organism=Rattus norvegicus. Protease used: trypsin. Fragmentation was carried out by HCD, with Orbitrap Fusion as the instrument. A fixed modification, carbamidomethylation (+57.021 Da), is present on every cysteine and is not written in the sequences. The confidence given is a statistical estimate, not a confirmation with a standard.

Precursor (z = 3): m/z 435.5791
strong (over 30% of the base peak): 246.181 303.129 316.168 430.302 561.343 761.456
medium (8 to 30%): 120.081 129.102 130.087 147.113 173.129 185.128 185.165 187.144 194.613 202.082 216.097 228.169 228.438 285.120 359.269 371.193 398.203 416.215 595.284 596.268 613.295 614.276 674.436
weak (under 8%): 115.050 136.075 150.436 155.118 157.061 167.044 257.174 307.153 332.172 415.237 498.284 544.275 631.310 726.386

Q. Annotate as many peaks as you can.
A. y(1) +K at 147.11, y(2) +V at 246.18, y(3) +I at 359.27, y(4) +A at 430.30, y(5) +M at 561.34, y(6) +I at 674.44, y(7) +S at 761.46, b(2) +SN at 202.08, b(3) +T at 303.13, b(4) +I at 416.22, b(5) +Q at 544.28, b(6) +S at 631.31, y(1)-18 at 129.10, y(1)-17 at 130.09, y(2)-18 at 228.17, b(3)-18 at 285.12, b(4)-18 at 398.20, b(6)-18 at 613.30, b(6)-17 at 614.28, b(7)-18 at 726.39, AI internal at 185.13, NT internal at 216.10, IMA internal at 316.17, MAIV internal at 415.24

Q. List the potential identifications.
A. SNTIQSIMAIVK
Est. probability: 0.99
Other contenders: none

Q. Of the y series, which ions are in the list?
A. y1, y2, y3, y4, y5, y6 and y7.

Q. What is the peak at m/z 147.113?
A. m/z 147.113 = y(1); the last residue (K), charge 1+.

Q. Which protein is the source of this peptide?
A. Guanine nucleotide-binding protein G(i) subunit alpha-2 (Gnai2, P04897), residues 75 to 86.